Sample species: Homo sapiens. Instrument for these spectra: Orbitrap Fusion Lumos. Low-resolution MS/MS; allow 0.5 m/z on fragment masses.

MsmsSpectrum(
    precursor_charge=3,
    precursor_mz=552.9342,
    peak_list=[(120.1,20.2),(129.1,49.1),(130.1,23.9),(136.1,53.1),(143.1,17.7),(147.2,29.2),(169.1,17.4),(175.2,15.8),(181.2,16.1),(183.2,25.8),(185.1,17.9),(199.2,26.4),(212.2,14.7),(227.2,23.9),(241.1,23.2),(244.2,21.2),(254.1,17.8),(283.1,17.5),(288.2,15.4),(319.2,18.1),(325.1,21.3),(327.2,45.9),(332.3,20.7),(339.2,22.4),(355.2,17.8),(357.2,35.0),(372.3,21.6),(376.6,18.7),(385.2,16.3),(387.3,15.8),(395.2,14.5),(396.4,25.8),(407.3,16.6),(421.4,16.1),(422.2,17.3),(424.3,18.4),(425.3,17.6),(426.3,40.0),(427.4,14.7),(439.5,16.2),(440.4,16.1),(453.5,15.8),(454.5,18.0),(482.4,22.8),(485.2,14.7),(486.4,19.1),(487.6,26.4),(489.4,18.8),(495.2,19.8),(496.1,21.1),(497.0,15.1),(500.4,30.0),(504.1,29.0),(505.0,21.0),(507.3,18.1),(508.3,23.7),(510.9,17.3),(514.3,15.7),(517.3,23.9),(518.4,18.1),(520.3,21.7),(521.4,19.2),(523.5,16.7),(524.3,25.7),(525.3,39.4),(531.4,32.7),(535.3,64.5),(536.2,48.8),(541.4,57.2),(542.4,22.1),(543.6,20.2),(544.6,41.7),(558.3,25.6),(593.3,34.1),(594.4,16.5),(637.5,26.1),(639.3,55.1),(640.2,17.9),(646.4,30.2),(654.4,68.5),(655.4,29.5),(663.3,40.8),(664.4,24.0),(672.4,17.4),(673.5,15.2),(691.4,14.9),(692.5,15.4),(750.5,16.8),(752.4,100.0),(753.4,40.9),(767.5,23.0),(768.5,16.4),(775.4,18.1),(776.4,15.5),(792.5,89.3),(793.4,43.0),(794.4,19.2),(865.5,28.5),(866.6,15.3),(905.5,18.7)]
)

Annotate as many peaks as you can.
y1 +K = 147.2, y3 +PI = 357.2, y4 +S(+79.97) = 524.3, y5 +D = 639.3, y6 +L = 752.4, y7 +I = 865.5, b3 +KQD = 372.3, b4 +Y = 535.3, b5 +Q = 663.3, b6 +E = 792.5, b7 +I = 905.5, b7++ = 453.5, y4-H3PO4 = 426.3, y5-H3PO4 = 541.4, y7-H3PO4 = 767.5, b3-NH3 = 355.2, b4-H2O = 517.3, b5-NH3 = 646.4, b2++ or y1-H2O = 129.1, y4-NH3 or a4 = 507.3, Y immonium = 136.1, y4-H3PO4 13C = 427.4, y5-H3PO4 13C = 542.4, y5 13C = 640.2, y6 13C = 753.4, b6 13C = 793.4, y7 13C = 866.6

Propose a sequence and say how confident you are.
  KQDYQEILDS(+79.97)PIK (99%)

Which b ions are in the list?
b3, b4, b5, b6 and b7.